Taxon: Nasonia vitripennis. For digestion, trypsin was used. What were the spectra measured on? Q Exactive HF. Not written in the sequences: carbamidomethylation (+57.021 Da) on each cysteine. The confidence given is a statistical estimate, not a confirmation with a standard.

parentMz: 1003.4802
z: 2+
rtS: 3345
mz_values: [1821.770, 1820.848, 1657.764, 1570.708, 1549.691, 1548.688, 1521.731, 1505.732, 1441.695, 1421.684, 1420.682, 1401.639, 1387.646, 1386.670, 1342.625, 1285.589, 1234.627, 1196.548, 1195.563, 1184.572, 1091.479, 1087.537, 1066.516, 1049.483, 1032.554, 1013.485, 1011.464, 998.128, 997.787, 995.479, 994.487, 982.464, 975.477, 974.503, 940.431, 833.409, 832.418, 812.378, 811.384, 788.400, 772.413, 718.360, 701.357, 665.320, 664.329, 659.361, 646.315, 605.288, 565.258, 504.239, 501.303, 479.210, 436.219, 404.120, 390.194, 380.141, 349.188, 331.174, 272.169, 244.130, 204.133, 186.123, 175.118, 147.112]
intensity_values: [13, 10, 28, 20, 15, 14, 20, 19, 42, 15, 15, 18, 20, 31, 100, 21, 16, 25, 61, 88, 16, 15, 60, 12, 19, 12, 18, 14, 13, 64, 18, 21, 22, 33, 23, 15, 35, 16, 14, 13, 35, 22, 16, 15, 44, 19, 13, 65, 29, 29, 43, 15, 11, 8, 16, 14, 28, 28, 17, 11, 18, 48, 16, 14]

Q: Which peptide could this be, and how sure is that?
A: GKYSEVFEAYNITNNEK (0.99)

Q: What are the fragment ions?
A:
  147.112 y1
  390.194 y3
  504.239 y4
  605.288 y5
  718.360 y6
  832.418 y7
  995.479 y8
  1066.516 y9
  1195.563 y10
  1342.625 y11
  1441.695 y12
  1570.708 y13
  1657.764 y14
  1820.848 y15
  186.123 b2
  349.188 b3
  436.219 b4
  565.258 b5
  664.329 b6
  811.384 b7
  940.431 b8
  1011.464 b9
  701.357 y6-NH3
  1049.483 y9-NH3
  331.174 b3-H2O
  646.315 b6-H2O
  994.487 p-H2O^2
  479.210 internal YSEV

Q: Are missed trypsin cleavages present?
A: 1, on the C-terminal side of K2.

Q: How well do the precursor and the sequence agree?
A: Since the calculated m/z is 1003.4787, the error works out to +1.5 ppm.